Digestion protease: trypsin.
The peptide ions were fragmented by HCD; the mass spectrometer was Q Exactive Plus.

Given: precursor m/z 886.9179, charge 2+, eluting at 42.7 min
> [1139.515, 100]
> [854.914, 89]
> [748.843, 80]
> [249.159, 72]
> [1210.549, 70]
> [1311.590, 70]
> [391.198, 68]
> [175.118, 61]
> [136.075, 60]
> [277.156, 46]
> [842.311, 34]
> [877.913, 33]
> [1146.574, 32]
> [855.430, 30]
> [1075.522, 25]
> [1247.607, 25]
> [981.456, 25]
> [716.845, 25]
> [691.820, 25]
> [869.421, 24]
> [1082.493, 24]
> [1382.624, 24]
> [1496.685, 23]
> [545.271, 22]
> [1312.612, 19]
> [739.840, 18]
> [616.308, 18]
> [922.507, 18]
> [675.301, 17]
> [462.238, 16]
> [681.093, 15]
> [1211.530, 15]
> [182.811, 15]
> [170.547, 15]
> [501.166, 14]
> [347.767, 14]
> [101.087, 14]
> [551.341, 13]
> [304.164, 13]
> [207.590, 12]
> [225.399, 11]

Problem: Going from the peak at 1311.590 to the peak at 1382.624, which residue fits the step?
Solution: gap=71.034; residue=alanine (A); residue mass=71.037

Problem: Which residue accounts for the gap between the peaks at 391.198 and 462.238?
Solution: The observed gap, 71.040, agrees with the residue mass of alanine (A), 71.037.

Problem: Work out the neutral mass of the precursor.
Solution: Subtract 1.00728 from the m/z and multiply the result by 2: 1771.821 Da.

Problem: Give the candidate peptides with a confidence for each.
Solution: YLNATAGTC(cam)EEM(ox)LKR
Probability correct: 0.99

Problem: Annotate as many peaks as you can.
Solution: 175.118 (y_1) | 981.456 (y_7) | 1082.493 (y_8) | 1139.515 (y_9) | 1210.549 (y_10) | 1311.590 (y_11) | 1382.624 (y_12) | 691.820 (y_12++) | 1496.685 (y_13) | 748.843 (y_13++) | 277.156 (b_2) | 391.198 (b_3) | 462.238 (b_4) | 1075.522 (y_9-CH4SO) | 1247.607 (y_11-CH4SO) | 716.845 (y_13-CH4SO++) | 739.840 (y_13-H2O++) | 545.271 (b_5-H2O) | 616.308 (b_6-H2O) | 249.159 (a_2) | 854.914 (prec-CH4SO++) | 877.913 (prec-H2O++) | 136.075 (imm. Y)

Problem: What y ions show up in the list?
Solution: y1, y7, y8, y9, y10, y11, y12 and y13.

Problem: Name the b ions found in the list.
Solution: b2, b3 and b4.

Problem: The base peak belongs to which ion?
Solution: The peak at m/z 1139.515 belongs to y_9, i.e. the last 9 residues (GTCEEMLKR), charge 1+.

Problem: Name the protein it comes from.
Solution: Ribulose bisphosphate carboxylase large chain (rbcL, P06292), residues 239 to 253.